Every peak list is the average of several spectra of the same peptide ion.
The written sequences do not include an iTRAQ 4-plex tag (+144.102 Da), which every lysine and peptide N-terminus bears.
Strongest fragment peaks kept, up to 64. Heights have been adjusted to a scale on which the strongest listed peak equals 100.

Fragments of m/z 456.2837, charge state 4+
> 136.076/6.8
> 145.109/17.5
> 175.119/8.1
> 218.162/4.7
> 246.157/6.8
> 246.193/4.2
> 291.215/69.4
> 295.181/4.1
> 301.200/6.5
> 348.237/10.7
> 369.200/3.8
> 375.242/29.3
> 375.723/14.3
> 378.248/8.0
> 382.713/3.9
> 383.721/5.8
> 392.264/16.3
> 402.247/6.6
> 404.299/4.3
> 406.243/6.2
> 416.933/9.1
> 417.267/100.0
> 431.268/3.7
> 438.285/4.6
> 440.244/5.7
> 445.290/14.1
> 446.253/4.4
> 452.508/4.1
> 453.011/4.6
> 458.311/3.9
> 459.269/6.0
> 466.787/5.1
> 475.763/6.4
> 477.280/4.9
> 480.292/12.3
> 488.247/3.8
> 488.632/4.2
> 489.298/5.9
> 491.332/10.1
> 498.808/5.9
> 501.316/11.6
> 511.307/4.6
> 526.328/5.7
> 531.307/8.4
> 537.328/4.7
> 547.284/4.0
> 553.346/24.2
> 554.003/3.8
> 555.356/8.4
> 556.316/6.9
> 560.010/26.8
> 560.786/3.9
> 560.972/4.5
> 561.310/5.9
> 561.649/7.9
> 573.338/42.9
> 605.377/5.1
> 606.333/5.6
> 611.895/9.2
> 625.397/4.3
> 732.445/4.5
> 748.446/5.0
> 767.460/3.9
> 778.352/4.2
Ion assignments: y1 (291.215), y2 (406.243), y3 (477.280), y4 2+ (375.242), y7 2+ (625.397), y7 3+ (417.267), y9 2+ (732.445), y9 3+ (488.632), y10 3+ (526.328), b1 (246.157), b3 (458.311), b4 (573.338), b7 2+ (537.328), b10 3+ (511.307), y3-H2O (459.269), a1 (218.162), internal-DIK (501.316), intact tag (145.109)
Call: TIVDIKDKADK
Est. probability: 0.99
Also possible: -
PTMs: only the fixed ones
Chemical formula: C70[13C]12H144N18[15N]4O23
Monoisotopic mass: 1821.1059 Da
Bond coverage: 8 of 10
Protein match: Multidrug resistance protein 1 (PF3D7_0523000, Q7K6A5)
Residues: 1353-1363
Order taken from the database: I5-D7

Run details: Material from Plasmodium falciparum was analysed. Fragmentation mode: HCD.